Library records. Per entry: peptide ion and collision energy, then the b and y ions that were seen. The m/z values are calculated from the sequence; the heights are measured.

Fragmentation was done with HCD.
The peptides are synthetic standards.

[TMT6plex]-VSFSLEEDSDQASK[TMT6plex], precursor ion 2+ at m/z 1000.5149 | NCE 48
[329.239,9999] b(1)
[376.276,3401] y(1)
[416.271,8598] b(2)
[463.308,2700] y(2)
[534.345,1500] y(3)
[563.339,2900] b(3)
[650.371,3501] b(4)
[763.455,600] b(5)
[777.430,100] y(5)
[892.498,600] b(6)
[1021.540,200] b(7)
[1136.567,200] b(8)
[1338.626,100] b(10)

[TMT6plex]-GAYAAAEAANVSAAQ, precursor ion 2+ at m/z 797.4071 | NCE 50
[147.076,2300] y(1)
[218.114,1000] y(2)
[287.192,1300] b(1)
[358.229,2900] b(2)
[521.292,4799] b(3)
[592.329,8700] b(4)
[663.366,9999] b(5)
[734.403,5200] b(6)
[863.446,2700] b(7)
[934.483,500] b(8)
[1005.520,100] b(9)

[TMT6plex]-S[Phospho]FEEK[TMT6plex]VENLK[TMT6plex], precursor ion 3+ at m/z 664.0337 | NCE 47
[376.276,9999] y(1)
[397.169,1999] b(1)
[489.360,3798] y(2)
[580.294,200] b(5)++
[594.889,1000] y(6)++
[603.403,4899] y(3)
[659.411,700] y(7)++
[694.349,1000] b(7)++
[723.932,400] y(8)++
[732.445,3601] y(4)
[797.466,500] y(9)++
[831.514,1999] y(5)

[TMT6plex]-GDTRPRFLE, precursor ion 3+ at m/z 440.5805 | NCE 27
[148.060,200] y(1)
[330.187,100] b(4)++
[402.219,5497] b(2)
[459.761,9999] y(7)++
[661.367,600] y(5)

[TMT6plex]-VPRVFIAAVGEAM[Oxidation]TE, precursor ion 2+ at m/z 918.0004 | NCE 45
[148.060,4199] y(1)
[249.108,2700] y(2)
[329.239,9999] b(1)
[426.291,700] b(2)
[506.829,5600] b(7)++
[542.347,8900] b(8)++
[582.393,1500] b(3)
[591.882,3798] b(9)++
[620.392,6801] b(10)++
[684.914,4599] b(11)++
[720.432,700] b(12)++
[828.529,700] b(5)
[941.613,1300] b(6)
[1012.651,3100] b(7)
[1083.688,3601] b(8)
[1239.777,1100] b(10)
[1368.820,900] b(11)

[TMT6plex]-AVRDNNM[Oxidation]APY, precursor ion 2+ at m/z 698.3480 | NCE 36
[182.081,500] y(1)
[279.134,9999] y(2)
[301.207,500] b(1)
[350.171,600] y(3)
[393.227,400] b(5)++
[400.276,600] b(2)
[450.248,2600] b(6)++
[523.766,2099] b(7)++
[556.377,300] b(3)
[559.285,1000] b(8)++
[607.811,500] b(9)++
[671.404,700] b(4)
[785.447,400] b(5)
[899.490,1200] b(6)
[1046.525,300] b(7)
[1117.562,500] b(8)

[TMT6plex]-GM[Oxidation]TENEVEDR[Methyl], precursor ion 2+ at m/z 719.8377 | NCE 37
[189.135,9999] y(1)
[287.192,1100] b(1)
[304.162,3701] y(2)
[433.204,400] y(3)
[434.227,400] b(2)
[532.273,1400] y(4)
[664.317,600] b(4)
[775.358,1300] y(6)
[778.360,300] b(5)
[904.401,3000] y(7)
[907.403,800] b(6)
[1005.448,1200] y(8)
[1006.471,700] b(7)
[1135.514,400] b(8)
[1250.541,400] b(9)

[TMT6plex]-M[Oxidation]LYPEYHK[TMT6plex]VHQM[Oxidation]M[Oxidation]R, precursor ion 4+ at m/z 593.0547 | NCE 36
[175.119,2250] y(1)
[322.154,250] y(2)
[367.657,500] y(5)++
[377.206,4751] b(1)
[397.549,250] y(7)+++
[443.236,1500] y(8)+++
[490.290,9999] b(2)
[497.590,2749] y(9)+++
[512.948,3249] b(8)+++
[545.970,1750] b(9)+++
[572.955,1500] y(11)+++
[590.289,500] b(7)++
[591.657,1000] b(10)+++
[595.820,1750] y(7)++
[597.248,1250] y(4)
[627.310,250] y(12)+++
[634.343,1000] b(11)+++
[653.353,7001] b(3)
[664.350,1500] y(8)++
[683.355,500] b(12)+++
[732.367,250] b(13)+++
[734.307,1500] y(5)
[745.882,1000] y(9)++
[768.918,1000] b(8)++
[810.403,750] y(10)++
[818.452,1750] b(9)++
[833.376,750] y(6)
[858.929,1999] y(11)++
[879.448,5000] b(5)
[1042.512,2250] b(6)

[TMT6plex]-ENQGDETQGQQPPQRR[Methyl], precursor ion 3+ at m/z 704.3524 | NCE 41
[173.121,300] y(2)++
[189.135,5297] y(1)
[285.677,900] y(4)++
[334.204,3501] y(5)++
[345.236,400] y(2)
[359.213,3899] b(1)
[398.233,400] y(6)++
[473.256,4099] b(2)
[490.773,900] y(8)++
[554.802,600] y(9)++
[570.347,900] y(4)
[601.314,3300] b(3)
[605.326,1899] y(10)++
[658.336,2500] b(4)
[667.400,2700] y(5)
[669.847,3100] y(11)++
[755.871,300] y(13)++
[773.363,9999] b(5)
[795.458,400] y(6)
[819.901,300] y(14)++
[876.922,500] y(15)++
[902.405,5200] b(6)
[1003.453,2400] b(7)
[1131.512,1000] b(8)
[1188.533,900] b(9)
[1316.592,500] b(10)
[1444.650,300] b(11)

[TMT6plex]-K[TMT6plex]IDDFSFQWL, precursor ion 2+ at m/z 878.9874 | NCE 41
[132.102,1034] y(1)
[318.181,1379] y(2)
[539.321,6548] b(5)++
[582.837,9999] b(6)++
[587.428,6548] b(1)
[656.371,1723] b(7)++
[700.512,1034] b(2)
[720.400,1034] b(8)++
[815.539,3447] b(3)
[930.566,7583] b(4)
[1077.635,1379] b(5)
[1164.667,1723] b(6)
[1311.735,345] b(7)

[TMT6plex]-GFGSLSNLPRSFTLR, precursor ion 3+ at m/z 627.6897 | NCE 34
[175.119,9999] y(1)
[287.192,800] b(1)
[288.203,600] y(2)
[389.251,300] y(3)
[390.230,1100] y(6)++
[434.260,700] b(2)
[438.756,1300] y(7)++
[491.282,600] b(3)
[495.298,800] y(8)++
[536.319,700] y(4)
[552.320,600] y(9)++
[578.314,3300] b(4)
[595.836,400] y(10)++
[623.351,1899] y(5)
[629.859,1000] b(10)++
[652.378,300] y(11)++
[673.375,600] b(11)++
[691.398,2400] b(5)
[724.404,1000] y(13)++
[746.909,700] b(12)++
[778.430,1500] b(6)
[779.452,900] y(6)
[797.433,4299] b(13)++
[797.939,4499] y(14)++
[853.975,4699] b(14)++
[876.505,500] y(7)
[892.473,3401] b(7)
[1005.557,800] b(8)

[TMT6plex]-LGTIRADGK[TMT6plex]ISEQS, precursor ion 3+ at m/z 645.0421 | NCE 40
[106.050,600] y(1)
[234.108,1200] y(2)
[343.254,2500] b(1)
[385.758,2300] b(5)++
[400.276,1200] b(2)
[421.276,200] b(6)++
[450.183,100] y(4)
[478.790,9999] b(7)++
[501.323,4599] b(3)
[507.301,300] b(8)++
[614.407,1700] b(4)
[660.359,100] y(10)++
[685.930,400] b(9)++
[716.901,100] y(11)++
[742.472,200] b(10)++
[795.936,900] y(13)++
[850.509,300] b(12)++
[956.573,700] b(7)
[977.547,2500] y(7)
[1013.594,500] b(8)
[1092.573,300] y(8)
[1163.611,300] y(9)

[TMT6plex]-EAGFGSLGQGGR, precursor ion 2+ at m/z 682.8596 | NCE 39
[175.119,3899] y(1)
[232.140,600] y(2)
[289.162,1500] y(3)
[359.213,9999] b(1)
[417.220,700] y(4)
[430.250,3701] b(2)
[474.242,2099] y(5)
[487.271,4199] b(3)
[587.326,1200] y(6)
[634.340,2800] b(4)
[691.361,3701] b(5)
[731.379,2900] y(8)
[778.393,7499] b(6)
[878.448,1500] y(9)
[891.477,2800] b(7)
[935.469,4199] y(10)
[948.499,2700] b(8)
[1006.506,8398] y(11)
[1076.557,1300] b(9)
[1133.579,700] b(10)